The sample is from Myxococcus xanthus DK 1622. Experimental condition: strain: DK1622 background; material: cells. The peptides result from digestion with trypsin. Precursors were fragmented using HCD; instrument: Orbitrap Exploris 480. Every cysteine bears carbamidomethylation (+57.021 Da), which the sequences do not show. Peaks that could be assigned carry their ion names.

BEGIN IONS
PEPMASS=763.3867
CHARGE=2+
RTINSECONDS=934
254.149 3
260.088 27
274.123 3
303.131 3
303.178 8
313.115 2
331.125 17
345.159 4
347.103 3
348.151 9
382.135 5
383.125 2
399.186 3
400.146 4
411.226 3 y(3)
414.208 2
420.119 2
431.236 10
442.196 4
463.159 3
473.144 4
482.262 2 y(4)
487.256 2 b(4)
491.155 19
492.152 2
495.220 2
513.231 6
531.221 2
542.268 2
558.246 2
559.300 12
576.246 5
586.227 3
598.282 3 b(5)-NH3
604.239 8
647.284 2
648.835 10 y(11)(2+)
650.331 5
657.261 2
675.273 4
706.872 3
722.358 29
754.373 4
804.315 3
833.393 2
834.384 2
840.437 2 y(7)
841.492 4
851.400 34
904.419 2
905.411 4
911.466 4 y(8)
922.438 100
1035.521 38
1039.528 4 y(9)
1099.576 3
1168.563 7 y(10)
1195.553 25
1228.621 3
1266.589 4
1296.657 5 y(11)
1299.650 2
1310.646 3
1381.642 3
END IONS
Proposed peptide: TQKEQANMLAYTK
Chance of being right: 0.90
Monoisotopic mass: 1524.7606 Da
Error: -1.2 ppm
Matched intensity: 8%
Species: Myxococcus xanthus
Measured neutral mass: 1524.759 Da
Order not shown by the fragments: T1-Q2, N7-L9, Y11-K13
Probably co-isolated: SGDACIAEYQQAGR, charge 2, m/z 763.34; its peaks: 260.088 = b(3); 303.178 = y(3); 331.125 = b(4); 431.236 = y(4); 491.155 = b(5); 559.300 = y(5); 604.239 = b(6); 722.358 = y(6); 851.400 = y(7); 922.438 = y(8); 1035.521 = y(9); 1195.553 = y(10); 1266.589 = y(11)